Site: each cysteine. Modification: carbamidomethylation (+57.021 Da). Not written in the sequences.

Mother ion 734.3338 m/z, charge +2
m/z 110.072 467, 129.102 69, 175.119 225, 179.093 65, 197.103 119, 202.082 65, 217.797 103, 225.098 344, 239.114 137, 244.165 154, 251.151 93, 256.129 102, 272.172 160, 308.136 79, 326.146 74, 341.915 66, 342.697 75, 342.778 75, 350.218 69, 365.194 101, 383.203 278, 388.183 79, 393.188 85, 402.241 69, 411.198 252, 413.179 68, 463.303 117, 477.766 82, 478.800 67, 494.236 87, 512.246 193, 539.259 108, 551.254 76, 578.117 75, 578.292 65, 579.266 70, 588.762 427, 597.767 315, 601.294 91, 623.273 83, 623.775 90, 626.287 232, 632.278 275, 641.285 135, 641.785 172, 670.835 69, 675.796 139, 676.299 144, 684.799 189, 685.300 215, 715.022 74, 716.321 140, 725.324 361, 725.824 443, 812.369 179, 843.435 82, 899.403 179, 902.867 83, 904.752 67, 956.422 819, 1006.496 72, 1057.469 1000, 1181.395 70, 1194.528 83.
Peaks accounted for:
175.12 → y1
539.26 → y4
626.29 → y5
812.37 → y6
899.40 → y7
956.42 → y8
1057.47 → y9
1194.53 → y10
597.77 → y10++
641.29 → y11++
684.80 → y12++
411.20 → b4
512.25 → b5
588.76 → y10-H2O++
632.28 → y11-H2O++
675.80 → y12-H2O++
256.13 → b3-H2O
393.19 → b4-H2O
494.24 → b5-H2O
551.25 → b6-H2O
383.20 → a4
725.32 → precursor-H2O++
725.82 → precursor-NH3++
197.10 → SH-CO internal
202.08 → NS internal
225.10 → SH internal
239.11 → HT internal
308.14 → SHT-H2O internal
326.15 → SHT internal
413.18 → SSHT internal
110.07 → H immonium
641.79 → y11++ 13C
676.30 → y12-H2O++ 13C
685.30 → y12++ 13C
Best candidate: VSSHTGSWSYNSR
Assignment confidence: 0.99
Runners-up: none in contention
Modifications: none
Formula: C62H90N20O22
Precursor mass error: -0.5 ppm
Share of listed intensity explained: 76%
Backbone bonds with an ion: 10 of 12
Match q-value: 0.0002
Species: Phaffia rhodozyma
Order not shown by the fragments: Y10-S12

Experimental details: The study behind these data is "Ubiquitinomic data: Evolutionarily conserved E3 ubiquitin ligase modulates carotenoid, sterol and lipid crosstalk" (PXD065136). The sample analysed here came from Phaffia rhodozyma. Experimental condition: strain: CBS 6938; genotype: wild type; material: cells; time: 12 h culture; extract: K-ε-GG ubiquitin remnant peptide enrichment. The protease here was trypsin. Fragment spectra were generated by HCD and measured on Q Exactive HF-X.